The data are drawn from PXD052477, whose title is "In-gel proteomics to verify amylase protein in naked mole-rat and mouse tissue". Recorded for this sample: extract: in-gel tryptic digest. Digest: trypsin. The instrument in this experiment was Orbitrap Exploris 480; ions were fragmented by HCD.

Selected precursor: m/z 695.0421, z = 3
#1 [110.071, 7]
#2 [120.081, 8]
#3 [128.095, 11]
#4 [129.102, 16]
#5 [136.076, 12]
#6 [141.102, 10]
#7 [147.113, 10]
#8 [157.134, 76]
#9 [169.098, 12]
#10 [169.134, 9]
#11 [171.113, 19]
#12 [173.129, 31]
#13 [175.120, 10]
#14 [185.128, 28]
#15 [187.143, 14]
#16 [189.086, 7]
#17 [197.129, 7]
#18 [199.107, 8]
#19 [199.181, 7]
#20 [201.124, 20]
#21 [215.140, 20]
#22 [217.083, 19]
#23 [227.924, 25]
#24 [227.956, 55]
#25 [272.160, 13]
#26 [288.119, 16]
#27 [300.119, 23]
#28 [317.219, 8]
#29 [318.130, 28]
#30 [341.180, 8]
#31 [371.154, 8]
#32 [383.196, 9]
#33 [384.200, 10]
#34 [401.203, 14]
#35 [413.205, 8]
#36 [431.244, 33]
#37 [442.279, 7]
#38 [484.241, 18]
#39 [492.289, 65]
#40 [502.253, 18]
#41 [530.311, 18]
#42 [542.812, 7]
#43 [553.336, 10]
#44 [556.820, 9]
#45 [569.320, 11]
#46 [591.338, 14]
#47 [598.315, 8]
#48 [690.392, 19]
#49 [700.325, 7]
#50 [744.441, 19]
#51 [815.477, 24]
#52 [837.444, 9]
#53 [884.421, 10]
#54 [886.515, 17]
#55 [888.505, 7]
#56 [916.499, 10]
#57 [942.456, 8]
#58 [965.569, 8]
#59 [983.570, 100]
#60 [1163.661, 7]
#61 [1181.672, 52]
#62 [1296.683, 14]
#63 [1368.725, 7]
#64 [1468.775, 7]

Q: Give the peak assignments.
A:
147.113  y1
431.244  y3
530.311  y4
744.441  y6
815.477  y7
886.515  y8
983.570  y9
492.289  y9 2+
542.812  y10 2+
1181.672  y11
591.338  y11 2+
1296.683  y12
1468.775  y14
185.128  b2
272.160  b3
401.203  b4
502.253  b5
129.102  y1-H2O
965.569  y9-H2O
1163.661  y11-H2O
383.196  b4-H2O
484.241  b5-H2O
157.134  a2
141.102  internal-PA-CO
169.098  internal-PA
171.113  internal-PT-CO
173.129  internal-IS-CO
187.143  internal-TL-CO
189.086  internal-SE-CO
197.129  internal-TL-H2O
199.107  internal-PT
201.124  internal-IS
215.140  internal-TL
217.083  internal-SE
288.119  internal-TAD
300.119  internal-SET-H2O
318.130  internal-SET
341.180  internal-TPAA
553.336  internal-PAATIV
110.071  immonium H
120.081  immonium F

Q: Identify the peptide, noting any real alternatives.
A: AISETLTADPTPAATIVHFK
Estimated confidence: almost certain
Competing matches: nothing close

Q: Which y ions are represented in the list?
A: y1, y3, y4, y6, y7, y8, y9, y10, y11, y12 and y14.

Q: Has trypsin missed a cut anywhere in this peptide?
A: It has none.

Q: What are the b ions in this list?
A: b2, b3, b4 and b5.

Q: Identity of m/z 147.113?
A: m/z 147.113 represents y1, namely the last residue (K), charge 1+.